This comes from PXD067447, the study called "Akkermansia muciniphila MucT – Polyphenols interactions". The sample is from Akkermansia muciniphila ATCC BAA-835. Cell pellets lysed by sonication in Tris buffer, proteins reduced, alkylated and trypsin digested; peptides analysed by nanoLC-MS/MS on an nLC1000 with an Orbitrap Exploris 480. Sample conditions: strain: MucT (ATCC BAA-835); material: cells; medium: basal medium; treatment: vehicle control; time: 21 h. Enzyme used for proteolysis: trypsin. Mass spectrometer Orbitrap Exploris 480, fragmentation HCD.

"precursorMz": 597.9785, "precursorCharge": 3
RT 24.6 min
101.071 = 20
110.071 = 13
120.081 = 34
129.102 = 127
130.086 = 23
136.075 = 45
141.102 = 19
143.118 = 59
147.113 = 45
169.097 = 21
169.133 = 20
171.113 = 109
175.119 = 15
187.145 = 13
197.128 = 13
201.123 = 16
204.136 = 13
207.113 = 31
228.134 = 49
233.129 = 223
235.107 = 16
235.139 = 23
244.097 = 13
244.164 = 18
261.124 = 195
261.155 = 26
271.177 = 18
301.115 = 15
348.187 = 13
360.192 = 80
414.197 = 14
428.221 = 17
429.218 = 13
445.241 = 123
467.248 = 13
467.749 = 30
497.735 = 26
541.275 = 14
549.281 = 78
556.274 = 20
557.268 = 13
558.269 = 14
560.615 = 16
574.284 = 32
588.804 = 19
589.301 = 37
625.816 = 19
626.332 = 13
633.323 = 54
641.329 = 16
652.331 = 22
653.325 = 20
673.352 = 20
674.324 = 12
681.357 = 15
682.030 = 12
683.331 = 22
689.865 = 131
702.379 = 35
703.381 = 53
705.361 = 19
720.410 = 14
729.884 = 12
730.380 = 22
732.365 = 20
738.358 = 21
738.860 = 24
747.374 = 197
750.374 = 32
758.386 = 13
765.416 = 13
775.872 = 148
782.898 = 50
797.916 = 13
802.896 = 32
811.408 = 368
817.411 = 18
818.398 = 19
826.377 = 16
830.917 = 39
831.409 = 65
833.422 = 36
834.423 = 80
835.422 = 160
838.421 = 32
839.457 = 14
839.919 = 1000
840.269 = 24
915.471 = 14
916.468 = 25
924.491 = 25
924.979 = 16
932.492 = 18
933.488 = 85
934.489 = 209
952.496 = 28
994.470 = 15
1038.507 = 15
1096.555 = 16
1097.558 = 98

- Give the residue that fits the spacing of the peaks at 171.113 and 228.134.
  The residue matching the gap of 57.021 is glycine (G), residue mass 57.021.

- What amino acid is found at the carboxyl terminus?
  Lysine, K.

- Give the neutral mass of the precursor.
  From (m/z − 1.00728) × 3 we get 1790.914 Da.

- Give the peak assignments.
    147.11 y1
  204.14 y2
  838.42 y6
  1038.51 y8
  633.32 y10²⁺
  689.87 y11²⁺
  747.37 y12²⁺
  782.90 y13²⁺
  811.41 y14²⁺
  541.28 y14³⁺
  839.92 y15²⁺
  171.11 b2
  228.13 b3
  414.20 b5
  730.38 b13²⁺
  129.10 y1-H2O
  130.09 y1-NH3
  588.80 y9-H2O²⁺
  681.36 y11-NH3²⁺
  738.86 y12-NH3²⁺
  802.90 y14-NH3²⁺
  830.92 y15-H2O²⁺
  831.41 y15-NH3²⁺
  143.12 a2
  301.12 internal GGAD
  136.08 Imm-Y

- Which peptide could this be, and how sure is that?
  LGGADIARAEWYREGK (confidence 0.99)